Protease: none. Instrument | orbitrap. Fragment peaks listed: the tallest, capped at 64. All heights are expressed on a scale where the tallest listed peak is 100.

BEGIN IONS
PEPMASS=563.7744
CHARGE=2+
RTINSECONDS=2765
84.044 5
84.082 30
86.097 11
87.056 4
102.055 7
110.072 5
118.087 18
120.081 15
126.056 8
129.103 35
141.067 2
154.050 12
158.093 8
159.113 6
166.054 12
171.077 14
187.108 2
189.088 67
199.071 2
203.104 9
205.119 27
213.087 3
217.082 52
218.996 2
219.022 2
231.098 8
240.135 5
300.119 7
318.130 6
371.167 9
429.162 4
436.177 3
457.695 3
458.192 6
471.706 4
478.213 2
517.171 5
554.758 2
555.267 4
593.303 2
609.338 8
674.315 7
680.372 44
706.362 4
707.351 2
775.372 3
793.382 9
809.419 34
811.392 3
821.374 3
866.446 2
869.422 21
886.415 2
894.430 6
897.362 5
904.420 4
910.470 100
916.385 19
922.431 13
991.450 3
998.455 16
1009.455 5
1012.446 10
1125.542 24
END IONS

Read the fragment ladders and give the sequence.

Precursor at m/z 563.7744 and 2+, hence neutral mass 1125.534 Da.

y series (read from the C-terminus; start 19.018, water plus a proton):
y1 118.087: +99.069 = V
y2 205.119: +87.032 = S
y 609.338: +404.219 = a stretch that the mass alone does not identify
y 680.372: +71.034 = A
y 809.419: +129.047 = E
y 910.470: +101.051 = T
From the final y ion to the whole peptide (MH+): 216.07 = possibly D + T, or E + S (order not shown)

Series: b; read from: N-terminus; start: a proton (1.007):
b2 217.082: +216.075 = possibly C + L/I, or D + T, or E + S (order not shown)
b3 318.130: +101.048 = T
b 674.315: +356.185 = a stretch that the mass alone does not identify
b 821.374: +147.059 = F
b 922.431: +101.057 = T
b 1009.455: +87.024 = S
MH+ minus water minus the last b ion: 99.08 = V

Across the two ladders, b 674.315 to the complement of y 609.338: 156.10 = R

The steps fix [216.075]TEARFTSV, where a mass stands for residues that they leave open.

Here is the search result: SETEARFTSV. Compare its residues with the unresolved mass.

216.075 Da is SE, whose residues add up to 216.075.
Whole peptide: calculated 1125.530 Da, measured 1125.534.

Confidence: confident, 99%
Peak labels:
84.044: Imm-E-18
102.055: Imm-E
118.087: y1
120.081: Imm-F
187.108: y2-18
189.088: a2
199.071: b2-18
203.104: internal ET-28
205.119: y2
213.087: internal ET-18
217.082: b2
231.098: internal ET
300.119: b3-18
318.130: b3
429.162: b4-18
555.267: precursor-17^2
609.338: y5
674.315: b6
680.372: y6
793.382: a7
809.419: y7
821.374: b7
894.430: a8
904.420: b8-18
910.470: y8
922.431: b8
991.450: b9-18
1009.455: b9